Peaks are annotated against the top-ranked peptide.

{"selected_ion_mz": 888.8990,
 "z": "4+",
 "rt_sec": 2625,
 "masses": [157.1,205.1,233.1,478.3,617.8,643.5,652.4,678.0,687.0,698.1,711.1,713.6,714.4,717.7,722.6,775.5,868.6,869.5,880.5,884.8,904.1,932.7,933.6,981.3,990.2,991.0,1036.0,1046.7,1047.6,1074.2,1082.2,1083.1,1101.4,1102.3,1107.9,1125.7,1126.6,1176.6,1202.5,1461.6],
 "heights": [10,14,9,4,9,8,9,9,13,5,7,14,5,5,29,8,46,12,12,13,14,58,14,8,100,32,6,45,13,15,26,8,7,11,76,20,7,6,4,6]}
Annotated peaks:
| m/z | ion |
|---|---|
| 478.3 | y3 |
| 617.8 | y10(2+) |
| 711.1 | y12(2+) |
| 775.5 | y13(2+) |
| 904.1 | y16(2+) |
| 932.7 | y17(2+) |
| 990.2 | y18(2+) |
| 1046.7 | y19(2+) |
| 698.1 | y19(3+) |
| 1082.2 | y20(2+) |
| 1125.7 | y21(2+) |
| 1036.0 | y28(3+) |
| 1074.2 | y29(3+) |
| 1107.9 | y30(3+) |
| 233.1 | b2 |
| 1202.5 | b10 |
| 652.4 | b11(2+) |
| 1461.6 | b13 |
| 1102.3 | b21(2+) |
| 157.1 | y1-H2O |
| 687.0 | b12-H2O(2+) |
| 205.1 | a2 |
| 868.6 | b24(3+) or y15(2+) |
| 884.8 | precursor-H2O(4+) |
Peptide matches:
  TMTNERPEENTSAIDGAGEEADFHQASADFRR [99%]
PTMs: none; Calculated mass: 3551.5608 Da; Intensity explained: 74%; Bond coverage: 15 of 31; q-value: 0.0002; Protein match: E3 ubiquitin-protein ligase HECW2 (Hecw2, Q6I6G8); Protein positions: 875-906; Organism: Mus musculus; Observed mass: 3551.567 Da; Residues whose order the peaks leave open: T1-M2, E5-N10, A17-E19, F23-D29, F30-R32

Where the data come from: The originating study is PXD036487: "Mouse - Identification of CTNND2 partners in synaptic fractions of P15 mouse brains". Source species: Mus musculus. Recorded for this sample: strain: Swiss; material: brain synaptic membrane fraction; time: postnatal day 15. Protease: trypsin. Precursors were fragmented using HCD; instrument: Orbitrap Fusion. Fragment m/z values are accurate only to about 0.5.